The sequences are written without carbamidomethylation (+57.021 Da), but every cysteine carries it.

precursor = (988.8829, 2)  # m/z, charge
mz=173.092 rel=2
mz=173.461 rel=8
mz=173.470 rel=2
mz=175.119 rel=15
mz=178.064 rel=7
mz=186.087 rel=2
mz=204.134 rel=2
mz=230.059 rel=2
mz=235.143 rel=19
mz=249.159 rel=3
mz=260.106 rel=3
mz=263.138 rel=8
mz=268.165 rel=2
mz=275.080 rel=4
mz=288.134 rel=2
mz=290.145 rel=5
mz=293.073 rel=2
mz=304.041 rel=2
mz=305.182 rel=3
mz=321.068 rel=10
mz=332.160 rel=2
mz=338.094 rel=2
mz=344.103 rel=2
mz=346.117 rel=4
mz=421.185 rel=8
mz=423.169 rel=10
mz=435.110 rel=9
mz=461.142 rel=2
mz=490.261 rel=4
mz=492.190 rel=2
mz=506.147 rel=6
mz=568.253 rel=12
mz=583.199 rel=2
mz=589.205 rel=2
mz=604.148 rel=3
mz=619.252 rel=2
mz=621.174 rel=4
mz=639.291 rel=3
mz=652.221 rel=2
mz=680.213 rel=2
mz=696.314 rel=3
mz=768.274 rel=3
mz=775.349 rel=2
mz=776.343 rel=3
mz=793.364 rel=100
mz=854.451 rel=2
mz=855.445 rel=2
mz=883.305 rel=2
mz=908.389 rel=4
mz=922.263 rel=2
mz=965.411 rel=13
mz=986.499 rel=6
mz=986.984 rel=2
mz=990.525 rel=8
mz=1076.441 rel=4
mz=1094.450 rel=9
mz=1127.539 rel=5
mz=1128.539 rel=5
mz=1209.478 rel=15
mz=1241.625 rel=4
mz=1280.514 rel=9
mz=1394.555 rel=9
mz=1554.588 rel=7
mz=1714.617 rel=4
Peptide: YVCCNADEGDPGAFMDR, 0.99
Mods: only the fixed ones | Stretches of unproven order: Y1-V2
Annotation: 793.364 (y7) | 235.143 (a2) | 175.119 (y1) | 1209.478 (y11) | 965.411 (y9) | 568.253 (y4) | 321.068 (internal CC) | 423.169 (b3) | 435.110 (internal CCN) | 1094.450 (y10) | 1280.514 (y12) | 1394.555 (y13) | 421.185 (y3) | 263.138 (b2) | 1554.588 (y14) | 506.147 (internal CCNA) | 290.145 (y2) | 908.389 (y8) | 346.117 (internal CNA) | 1714.617 (y15) | 275.080 (internal CN) | 1076.441 (y10-H2O) | 768.274 (b6) | 639.291 (y5) | 696.314 (y6) | 776.343 (y7-NH3) | 260.106 (internal VC) | 293.073 (internal CC-CO) | 186.087 (internal NA) | 775.349 (y7-H2O) | 583.199 (b4) | 619.252 (internal PGAFMD) | 883.305 (b7) | 461.142 (internal CNAD) | 680.213 (b5-NH3)

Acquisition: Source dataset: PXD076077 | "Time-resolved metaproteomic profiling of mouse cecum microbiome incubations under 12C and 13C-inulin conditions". Protein digestion was performed with trypsin. Spectra were recorded on Orbitrap Fusion using HCD fragmentation.